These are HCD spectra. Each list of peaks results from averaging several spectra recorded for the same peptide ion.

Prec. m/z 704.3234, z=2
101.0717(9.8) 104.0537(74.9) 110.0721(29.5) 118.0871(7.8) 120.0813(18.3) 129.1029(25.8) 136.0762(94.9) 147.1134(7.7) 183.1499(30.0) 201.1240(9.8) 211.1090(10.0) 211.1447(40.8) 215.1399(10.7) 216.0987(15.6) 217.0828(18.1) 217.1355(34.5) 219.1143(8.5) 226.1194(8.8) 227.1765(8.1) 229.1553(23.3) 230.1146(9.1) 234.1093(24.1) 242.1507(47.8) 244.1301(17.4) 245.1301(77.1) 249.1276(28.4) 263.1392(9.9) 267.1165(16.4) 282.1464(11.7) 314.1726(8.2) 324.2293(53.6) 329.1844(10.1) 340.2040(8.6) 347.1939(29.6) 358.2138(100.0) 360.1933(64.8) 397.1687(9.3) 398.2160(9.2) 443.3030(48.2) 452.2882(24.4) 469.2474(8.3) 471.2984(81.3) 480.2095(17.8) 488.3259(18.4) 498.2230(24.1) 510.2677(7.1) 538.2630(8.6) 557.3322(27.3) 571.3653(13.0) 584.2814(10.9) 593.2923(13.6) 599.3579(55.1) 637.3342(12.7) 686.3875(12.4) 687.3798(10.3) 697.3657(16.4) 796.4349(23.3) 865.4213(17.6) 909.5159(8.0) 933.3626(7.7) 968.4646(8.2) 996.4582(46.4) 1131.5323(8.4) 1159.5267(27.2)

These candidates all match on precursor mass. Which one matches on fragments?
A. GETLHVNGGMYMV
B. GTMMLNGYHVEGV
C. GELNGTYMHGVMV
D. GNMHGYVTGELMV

Option: A; peptide: GETLHVNGGMYMV.

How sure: 99%
Assigned peaks: 136.0762 is imm Y, 104.0537 is imm M, 996.4582 is b10, 110.0721 is imm H, 249.1276 is y2, 1159.5267 is b11, 865.4213 is b9, 637.3342 is b6, 538.2630 is b5, 1131.5323 is a11, 968.4646 is a10, 118.0871 is y1, 510.2677 is a5